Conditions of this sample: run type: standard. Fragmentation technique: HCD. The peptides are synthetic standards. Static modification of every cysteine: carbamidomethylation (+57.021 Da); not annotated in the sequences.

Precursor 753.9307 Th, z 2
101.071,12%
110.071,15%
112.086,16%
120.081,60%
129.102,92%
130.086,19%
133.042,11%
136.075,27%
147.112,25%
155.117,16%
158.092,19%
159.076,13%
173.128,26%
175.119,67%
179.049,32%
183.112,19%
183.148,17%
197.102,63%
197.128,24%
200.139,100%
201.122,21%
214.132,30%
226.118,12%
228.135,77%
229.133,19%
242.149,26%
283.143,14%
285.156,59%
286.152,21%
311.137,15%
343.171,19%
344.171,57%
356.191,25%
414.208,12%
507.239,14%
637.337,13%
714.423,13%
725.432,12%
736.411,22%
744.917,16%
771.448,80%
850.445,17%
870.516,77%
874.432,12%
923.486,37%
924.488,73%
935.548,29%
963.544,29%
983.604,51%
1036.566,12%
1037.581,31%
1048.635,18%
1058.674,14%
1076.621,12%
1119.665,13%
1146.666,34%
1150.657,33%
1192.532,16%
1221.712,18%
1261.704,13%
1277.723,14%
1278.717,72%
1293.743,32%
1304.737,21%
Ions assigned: 112.086 = Imm-R-NH3, 120.081 = Imm-F, 136.075 = Imm-Y, 158.092 = y1-NH3, 175.119 = y1, 197.102 = b2-NH3, 214.132 = b2, 228.135 = internal GGL, 229.133 = y2-NH3, 242.149 = internal LAG, 283.143 = internal FY-CO, 286.152 = y3-NH3, 311.137 = internal FY, 343.171 = y4-NH3, 344.171 = b3-NH3, 414.208 = y5-NH3, 507.239 = b4-NH3, 637.337 = b5, 714.423 = y8, 725.432 = y14^2+, 736.411 = b6, 744.917 = parent-H2O^2+, 771.448 = y9, 850.445 = b8, 870.516 = y10, 935.548 = a9, 963.544 = b9, 983.604 = y11, 1048.635 = a10, 1076.621 = b10, 1146.666 = y12, 1261.704 = b13, 1293.743 = y13
Candidates:
1) GRFYLVGGLLAGGAR (prob. 99%)
Formula: C69H111N21O17
Calculated mass: 1505.8467 Da
Precursor error: +0.1 ppm
Precursor neutral mass: 1505.847 Da